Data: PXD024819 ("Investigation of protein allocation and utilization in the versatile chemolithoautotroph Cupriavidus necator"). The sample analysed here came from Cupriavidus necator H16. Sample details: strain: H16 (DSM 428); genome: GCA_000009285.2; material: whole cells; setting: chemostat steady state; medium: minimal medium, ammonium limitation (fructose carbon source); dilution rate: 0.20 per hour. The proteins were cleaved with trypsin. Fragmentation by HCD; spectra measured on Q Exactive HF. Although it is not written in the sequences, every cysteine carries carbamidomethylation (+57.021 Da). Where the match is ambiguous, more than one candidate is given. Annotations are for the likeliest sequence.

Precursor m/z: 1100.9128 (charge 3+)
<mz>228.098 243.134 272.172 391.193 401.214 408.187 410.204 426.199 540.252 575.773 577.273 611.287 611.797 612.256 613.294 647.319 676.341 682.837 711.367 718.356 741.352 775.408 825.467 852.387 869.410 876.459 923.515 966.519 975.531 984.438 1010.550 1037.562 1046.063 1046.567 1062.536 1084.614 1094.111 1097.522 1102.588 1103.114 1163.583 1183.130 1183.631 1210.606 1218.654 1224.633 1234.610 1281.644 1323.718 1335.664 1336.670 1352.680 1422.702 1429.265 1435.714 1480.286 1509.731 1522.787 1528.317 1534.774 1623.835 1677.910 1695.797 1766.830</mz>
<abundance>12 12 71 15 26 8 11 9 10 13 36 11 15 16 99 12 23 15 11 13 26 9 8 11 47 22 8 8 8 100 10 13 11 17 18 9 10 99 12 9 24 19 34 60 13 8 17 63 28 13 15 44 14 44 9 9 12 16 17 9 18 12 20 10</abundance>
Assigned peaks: 272.172 y2 | 401.214 y3 | 613.294 y5 | 741.352 y6 | 869.410 y7 | 984.438 y8 | 1097.522 y9 | 1210.606 y10 | 1281.644 y11 | 1352.680 y12 | 1522.787 y14 | 1623.835 y15 | 1183.130 y21^2 | 1218.654 y22^2 | 1323.718 y24^2 | 1429.265 y26^2 | 1528.317 y28^2 | 1677.910 b16 | 1010.550 b20^2 | 1046.063 b21^2 | 852.387 y7-17 | 1335.664 y12-17 | 228.098 b3-18 | 426.199 b5-18 | 966.519 b19-17^2 | 1037.562 b21-17^2 | 410.204 internal PTPN | 1046.567 b21^2 13C | 1183.631 y21^2 13C | 1336.670 y12-17 13C
Best candidate: GSTPTPNPLAPLRDFITGLAALLDQQPDEPR
Conf.: 99%
Could also be: -
Mods: none; Formula: C146H234N40O47; Calculated monoisotopic mass: 3299.7150 Da; Backbone bonds with an ion: 17 of 30; Source protein: Cysteine dioxygenase (cdo, Q0K029); Taxon: Cupriavidus necator